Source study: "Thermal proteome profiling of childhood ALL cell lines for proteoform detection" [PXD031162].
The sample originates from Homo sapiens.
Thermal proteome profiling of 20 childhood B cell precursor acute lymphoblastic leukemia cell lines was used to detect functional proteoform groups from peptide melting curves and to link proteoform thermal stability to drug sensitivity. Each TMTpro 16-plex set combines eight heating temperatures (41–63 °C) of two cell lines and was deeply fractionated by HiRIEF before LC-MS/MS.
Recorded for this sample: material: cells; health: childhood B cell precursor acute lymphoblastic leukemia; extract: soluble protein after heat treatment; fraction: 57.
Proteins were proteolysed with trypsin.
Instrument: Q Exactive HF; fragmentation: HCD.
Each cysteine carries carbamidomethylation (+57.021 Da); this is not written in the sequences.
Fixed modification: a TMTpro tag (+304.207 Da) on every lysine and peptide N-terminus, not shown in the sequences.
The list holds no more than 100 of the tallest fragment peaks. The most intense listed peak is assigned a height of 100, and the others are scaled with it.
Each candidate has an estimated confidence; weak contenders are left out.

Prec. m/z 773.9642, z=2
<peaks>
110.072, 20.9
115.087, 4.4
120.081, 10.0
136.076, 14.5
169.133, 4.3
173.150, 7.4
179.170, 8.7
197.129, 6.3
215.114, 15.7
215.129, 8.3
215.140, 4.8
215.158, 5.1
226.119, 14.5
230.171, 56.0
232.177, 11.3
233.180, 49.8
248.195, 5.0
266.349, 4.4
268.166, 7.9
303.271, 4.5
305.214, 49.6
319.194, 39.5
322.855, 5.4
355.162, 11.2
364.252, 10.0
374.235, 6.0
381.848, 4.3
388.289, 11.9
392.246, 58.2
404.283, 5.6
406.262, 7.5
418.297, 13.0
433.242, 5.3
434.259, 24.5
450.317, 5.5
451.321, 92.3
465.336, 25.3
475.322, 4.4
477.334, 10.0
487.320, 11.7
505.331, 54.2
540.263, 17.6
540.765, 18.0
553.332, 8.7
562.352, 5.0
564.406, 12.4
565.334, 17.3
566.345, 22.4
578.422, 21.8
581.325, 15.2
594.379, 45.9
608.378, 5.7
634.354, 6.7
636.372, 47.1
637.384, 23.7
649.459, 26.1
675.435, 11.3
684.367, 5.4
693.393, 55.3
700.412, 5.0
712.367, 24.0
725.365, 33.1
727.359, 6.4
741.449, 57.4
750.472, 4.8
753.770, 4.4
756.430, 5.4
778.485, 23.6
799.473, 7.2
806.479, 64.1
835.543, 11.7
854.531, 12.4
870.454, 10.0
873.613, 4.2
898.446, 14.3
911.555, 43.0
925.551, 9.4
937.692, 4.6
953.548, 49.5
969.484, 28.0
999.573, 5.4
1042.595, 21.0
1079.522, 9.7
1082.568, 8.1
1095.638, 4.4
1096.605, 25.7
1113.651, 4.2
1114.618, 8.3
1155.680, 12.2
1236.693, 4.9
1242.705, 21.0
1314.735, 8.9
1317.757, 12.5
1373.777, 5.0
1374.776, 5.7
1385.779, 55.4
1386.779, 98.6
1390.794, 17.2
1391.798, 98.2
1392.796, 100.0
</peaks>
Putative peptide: SLGMIFE[Methyl]K
Posterior probability: 0.90
Elemental formula: C59[13C]14H121N11[15N]4O18S | Calculated mass: 1545.9086 Da | Precursor mass error: +3.4 ppm | Intensity explained: 33% | Protein match: Ornithine transcarbamylase, mitochondrial (OTC, P00480) | Protein positions: 81-88 | Organism: Homo sapiens | Residues whose order the peaks leave open: none
Fragment matches: 451.321 y1, 806.479 b5, 392.246 b1, 741.449 y3, 693.393 b4, 505.331 b2, 305.214 tag ion, 953.548 b6, 594.379 y2, 1096.605 b7, 778.485 a5, 1042.595 y6, 854.531 y4, 1155.680 y7, 487.320 b2-H2O, 120.081 Imm-F, 477.334 a2, 364.252 a1, 925.551 a6, 562.352 b3